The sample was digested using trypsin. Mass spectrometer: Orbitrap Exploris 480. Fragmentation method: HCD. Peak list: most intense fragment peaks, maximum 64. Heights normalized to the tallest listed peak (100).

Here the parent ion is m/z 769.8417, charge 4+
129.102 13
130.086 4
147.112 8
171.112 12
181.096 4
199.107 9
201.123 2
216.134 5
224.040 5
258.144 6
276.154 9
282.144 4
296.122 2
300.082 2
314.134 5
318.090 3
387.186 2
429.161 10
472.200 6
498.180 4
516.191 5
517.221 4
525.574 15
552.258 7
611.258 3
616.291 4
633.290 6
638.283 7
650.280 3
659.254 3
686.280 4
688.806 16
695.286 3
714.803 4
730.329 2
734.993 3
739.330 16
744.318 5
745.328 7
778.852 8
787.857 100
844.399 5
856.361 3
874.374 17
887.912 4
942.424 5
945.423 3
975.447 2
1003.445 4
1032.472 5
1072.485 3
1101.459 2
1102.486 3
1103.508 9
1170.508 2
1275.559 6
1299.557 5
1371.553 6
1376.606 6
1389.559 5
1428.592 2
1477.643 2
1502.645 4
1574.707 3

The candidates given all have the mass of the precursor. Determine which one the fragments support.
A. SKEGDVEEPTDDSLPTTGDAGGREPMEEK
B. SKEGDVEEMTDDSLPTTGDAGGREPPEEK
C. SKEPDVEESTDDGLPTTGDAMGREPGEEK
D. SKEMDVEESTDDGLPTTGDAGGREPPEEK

Option: A; peptide: SKEGDVEEPTDDSLPTTGDAGGREPMEEK. Ion matches (b and y): 29 for A, 9 for B, 21 for C and 4 for D.

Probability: 99%
Peak labels: 129.102 -> y1-18 | 130.086 -> y1-17 | 147.112 -> y1 | 199.107 -> b2-17 | 201.123 -> internal-SL | 216.134 -> b2 | 258.144 -> y2-18 | 276.154 -> y2 | 296.122 -> internal-PTD-18 | 300.082 -> internal-DDS-18 | 314.134 -> internal-PTD | 318.090 -> internal-DDS | 387.186 -> y3-18 | 429.161 -> internal-PTDD | 472.200 -> internal-PTTGD | 516.191 -> internal-PTDDS | 517.221 -> b5 | 525.574 -> y15^3 | 552.258 -> y10^2 | 616.291 -> b6 | 633.290 -> y5 | 638.283 -> y12^2 | 686.280 -> b13-18^2 | 688.806 -> y13^2 | 695.286 -> b13^2 | 730.329 -> y14-18^2 | 734.993 -> y21^3 | 739.330 -> y14^2 | 744.318 -> y6-18 | 745.328 -> b7 | 778.852 -> y15-18^2 | 787.857 -> y15^2 | 844.399 -> y16^2 | 856.361 -> b8-18 | 874.374 -> b8 | 887.912 -> y17^2 | 945.423 -> y18^2 | 975.447 -> y8 | 1032.472 -> y9 | 1072.485 -> b10 | 1103.508 -> y10 | 1275.559 -> y12 | 1371.553 -> b13-18 | 1376.606 -> y13 | 1389.559 -> b13 | 1477.643 -> y14 | 1502.645 -> b14 | 1574.707 -> y15